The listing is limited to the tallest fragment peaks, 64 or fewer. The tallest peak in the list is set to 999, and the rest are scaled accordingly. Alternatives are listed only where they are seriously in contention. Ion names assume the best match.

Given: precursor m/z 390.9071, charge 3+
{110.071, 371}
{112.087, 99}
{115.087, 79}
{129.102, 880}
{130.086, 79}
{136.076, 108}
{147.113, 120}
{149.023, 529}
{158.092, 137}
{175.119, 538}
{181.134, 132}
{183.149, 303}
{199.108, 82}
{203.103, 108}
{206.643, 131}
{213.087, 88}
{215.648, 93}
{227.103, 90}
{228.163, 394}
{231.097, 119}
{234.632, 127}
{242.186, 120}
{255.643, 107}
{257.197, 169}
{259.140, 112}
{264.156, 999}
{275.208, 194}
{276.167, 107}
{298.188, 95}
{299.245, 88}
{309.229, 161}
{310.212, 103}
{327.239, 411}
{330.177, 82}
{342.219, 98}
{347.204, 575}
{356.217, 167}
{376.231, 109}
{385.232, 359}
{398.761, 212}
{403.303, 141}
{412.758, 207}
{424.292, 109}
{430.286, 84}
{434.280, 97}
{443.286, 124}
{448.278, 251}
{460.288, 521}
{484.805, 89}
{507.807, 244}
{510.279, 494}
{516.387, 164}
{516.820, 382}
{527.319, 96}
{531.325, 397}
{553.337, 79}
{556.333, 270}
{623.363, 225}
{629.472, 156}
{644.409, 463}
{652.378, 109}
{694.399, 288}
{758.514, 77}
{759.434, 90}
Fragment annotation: 264.156: b4^2; 347.204: y3; 175.119: y1; 460.288: y4; 510.279: b4-NH3; 644.409: y6; 531.325: y5; 385.232: precursor-NH3^3; 694.399: b6-NH3; 448.278: b8^2; 507.807: y9^2; 623.363: b5-NH3; 412.758: b7^2; 356.217: b6^2; 158.092: y1-NH3; 206.643: b3^2; 259.140: y2-NH3; 255.643: b4-NH3^2; 276.167: y2; 112.087: immonium R-NH3; 759.434: y7; 330.177: y3-NH3
Best match: RVRDIAIATR (99%)
Modifications: none | Formula: C49H91N19O14 | Precursor error: +0.2 ppm | Backbone bonds with an ion: 8 of 9 | Neutral mass: 1169.699 Da

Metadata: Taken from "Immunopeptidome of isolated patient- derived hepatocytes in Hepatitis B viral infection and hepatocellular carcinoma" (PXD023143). The biological source of the sample is Homo sapiens. No protease digestion was performed before the peptides were measured. Which instrument and fragmentation? Orbitrap Fusion Lumos and HCD.